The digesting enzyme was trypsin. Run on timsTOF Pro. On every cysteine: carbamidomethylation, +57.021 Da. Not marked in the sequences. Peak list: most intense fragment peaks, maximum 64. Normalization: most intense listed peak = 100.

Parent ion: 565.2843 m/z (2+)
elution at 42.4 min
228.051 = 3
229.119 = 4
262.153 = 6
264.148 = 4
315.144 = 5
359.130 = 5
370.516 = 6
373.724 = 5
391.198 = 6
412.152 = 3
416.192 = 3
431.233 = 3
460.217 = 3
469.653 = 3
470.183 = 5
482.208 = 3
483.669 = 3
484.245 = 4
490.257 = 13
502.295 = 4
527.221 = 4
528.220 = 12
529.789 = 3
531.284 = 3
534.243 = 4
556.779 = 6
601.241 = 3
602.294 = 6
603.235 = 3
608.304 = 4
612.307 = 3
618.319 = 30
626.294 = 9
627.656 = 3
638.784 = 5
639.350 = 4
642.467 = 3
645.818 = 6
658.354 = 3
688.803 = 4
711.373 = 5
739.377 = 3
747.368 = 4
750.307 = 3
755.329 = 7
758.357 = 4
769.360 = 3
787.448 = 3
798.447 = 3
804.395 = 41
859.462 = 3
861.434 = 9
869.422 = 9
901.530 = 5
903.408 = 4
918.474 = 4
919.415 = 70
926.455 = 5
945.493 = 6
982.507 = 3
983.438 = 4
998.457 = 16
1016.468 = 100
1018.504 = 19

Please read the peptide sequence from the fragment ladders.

Precursor (2+) at m/z 565.2843: neutral mass 1128.554 Da.

y-ion ladder, read starting at the C-terminus, from H2O plus a proton (19.018):
y2 262.153: +243.135 = a mass that would fit D + K, or R + S
y3 391.198: +129.045 = E
y4 490.257: +99.059 = V
y5 618.319: +128.062 = Q
y6 804.395: +186.076 = W
y7 919.415: +115.020 = D
y8 1016.468: +97.053 = P
Going from the last y ion to the whole peptide (MH+): 113.09 = L/I

The steps fix LPDWQVE<gap 243.135>, where a mass stands for residues that they leave open. L stands for leucine or isoleucine, which have the same mass.

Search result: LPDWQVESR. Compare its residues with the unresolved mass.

243.135: SR, 243.133 by calculation
Its calculated mass is 1128.556 Da, and the precursor gives 1128.554.

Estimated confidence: 99%
Peaks accounted for: y2 at 262.153 | y3 at 391.198 | y4 at 490.257 | y5 at 618.319 | y6 at 804.395 | y7 at 919.415 | y7++ at 460.217 | y8 at 1016.468 | b6 at 739.377 | y8-H2O at 998.457 | p-NH3++ at 556.779 | int VE at 229.119 | int WQ at 315.144 | int PDWQ at 527.221 | int PDWQV at 626.294 | int PDWQVE at 755.329